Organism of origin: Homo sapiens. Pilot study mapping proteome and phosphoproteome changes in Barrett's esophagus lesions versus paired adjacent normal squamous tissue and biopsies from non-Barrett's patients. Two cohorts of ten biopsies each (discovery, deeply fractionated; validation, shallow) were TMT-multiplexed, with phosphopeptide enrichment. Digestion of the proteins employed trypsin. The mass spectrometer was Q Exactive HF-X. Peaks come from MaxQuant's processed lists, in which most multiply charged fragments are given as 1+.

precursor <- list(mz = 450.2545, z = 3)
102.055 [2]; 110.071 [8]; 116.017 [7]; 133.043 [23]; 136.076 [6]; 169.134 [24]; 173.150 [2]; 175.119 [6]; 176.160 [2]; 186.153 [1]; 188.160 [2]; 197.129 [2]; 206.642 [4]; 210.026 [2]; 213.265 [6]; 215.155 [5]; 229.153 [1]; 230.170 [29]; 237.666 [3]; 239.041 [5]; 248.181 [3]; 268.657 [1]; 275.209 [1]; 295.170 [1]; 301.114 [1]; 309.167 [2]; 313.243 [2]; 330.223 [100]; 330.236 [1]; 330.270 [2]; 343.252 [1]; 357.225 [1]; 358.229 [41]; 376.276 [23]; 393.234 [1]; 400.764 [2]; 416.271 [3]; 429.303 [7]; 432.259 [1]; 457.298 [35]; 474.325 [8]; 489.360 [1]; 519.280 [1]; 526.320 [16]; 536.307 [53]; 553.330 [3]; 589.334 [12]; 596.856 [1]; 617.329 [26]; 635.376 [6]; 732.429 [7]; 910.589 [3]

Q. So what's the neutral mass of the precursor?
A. 1347.742 Da, where the mass equals 3 times (m/z − 1.00728).

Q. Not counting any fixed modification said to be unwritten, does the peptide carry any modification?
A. Yes, modified as follows: a TMT 6/10/11-plex tag on the N-terminus, carbamidomethylation on C3, carbamidomethylation on C6 and a TMT 6/10/11-plex tag on K7.

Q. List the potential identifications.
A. (+229.16)-QVC(+57.02)PVC(+57.02)K(+229.16)
Assignment confidence: very high, 99%

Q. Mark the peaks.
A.
536.307: y2
358.229: b1
457.298: b2
230.170: cleaved tag
617.329: b3
169.134: int PV-CO
133.043: imm. C(cam)
376.276: y1
589.334: a3
429.303: a2
732.429: y4
635.376: y3
197.129: int PV
330.236: a1
519.280: y2-NH3
268.657: y2(2+)

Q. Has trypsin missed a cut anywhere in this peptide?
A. No, none.

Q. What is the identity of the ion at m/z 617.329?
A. Identity of m/z 617.329: b3 - the first 3 residues (QVC), charge 1+.